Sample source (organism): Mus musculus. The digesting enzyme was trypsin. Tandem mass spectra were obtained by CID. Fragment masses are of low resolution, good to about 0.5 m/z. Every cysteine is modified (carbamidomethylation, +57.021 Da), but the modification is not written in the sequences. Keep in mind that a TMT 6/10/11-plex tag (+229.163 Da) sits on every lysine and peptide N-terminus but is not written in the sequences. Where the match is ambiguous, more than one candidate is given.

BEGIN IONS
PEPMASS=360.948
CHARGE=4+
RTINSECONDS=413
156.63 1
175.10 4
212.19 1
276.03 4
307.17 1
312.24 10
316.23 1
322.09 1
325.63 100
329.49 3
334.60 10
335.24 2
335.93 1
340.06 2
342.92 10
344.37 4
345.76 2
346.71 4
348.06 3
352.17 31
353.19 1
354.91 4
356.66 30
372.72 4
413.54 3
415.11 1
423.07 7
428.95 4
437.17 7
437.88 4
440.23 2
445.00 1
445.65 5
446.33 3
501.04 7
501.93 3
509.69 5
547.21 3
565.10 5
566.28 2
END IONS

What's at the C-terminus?
R, arginine.

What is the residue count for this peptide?
9 residues long.

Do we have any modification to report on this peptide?
None.

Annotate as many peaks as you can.
175.10 = y1; 312.24 = y2; 356.66 = p-H2O⁴⁺; 372.72 = b4²⁺; 440.23 = y3

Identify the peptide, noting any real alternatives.
RQVMEQQHR - 98%

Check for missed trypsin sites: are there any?
1, namely after R1.

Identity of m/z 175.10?
m/z 175.10 is y1: the last residue (R), charge 1+.